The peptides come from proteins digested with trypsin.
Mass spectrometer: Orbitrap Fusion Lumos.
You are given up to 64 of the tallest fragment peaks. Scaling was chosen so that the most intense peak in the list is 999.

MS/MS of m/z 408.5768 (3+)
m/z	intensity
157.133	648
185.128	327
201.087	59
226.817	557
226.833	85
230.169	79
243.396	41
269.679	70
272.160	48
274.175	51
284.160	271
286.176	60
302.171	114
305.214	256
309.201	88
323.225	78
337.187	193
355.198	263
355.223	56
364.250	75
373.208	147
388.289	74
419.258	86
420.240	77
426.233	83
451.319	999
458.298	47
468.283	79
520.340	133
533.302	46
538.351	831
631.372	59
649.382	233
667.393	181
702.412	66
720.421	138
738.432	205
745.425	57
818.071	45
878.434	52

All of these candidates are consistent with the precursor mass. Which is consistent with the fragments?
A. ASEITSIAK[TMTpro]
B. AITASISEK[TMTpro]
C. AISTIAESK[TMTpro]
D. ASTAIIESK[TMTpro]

Select C (AISTIAESK[TMTpro]). How many b and y ions does each candidate match? 1 for A, 4 for B, 8 for C and 4 for D.

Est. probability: 99%
Peak identities:
| m/z | ion |
|---|---|
| 157.133 | a2 |
| 185.128 | b2 |
| 201.087 | int. AE |
| 269.679 | y2++ |
| 272.160 | b3 |
| 284.160 | int. IST-H2O |
| 286.176 | int. TIA |
| 302.171 | int. IST |
| 305.214 | intact tag |
| 355.198 | b4-H2O |
| 373.208 | b4 |
| 451.319 | y1 |
| 468.283 | b5-H2O |
| 520.340 | y2-H2O |
| 538.351 | y2 |
| 649.382 | y3-H2O |
| 667.393 | y3 |
| 720.421 | y4-H2O |
| 738.432 | y4 |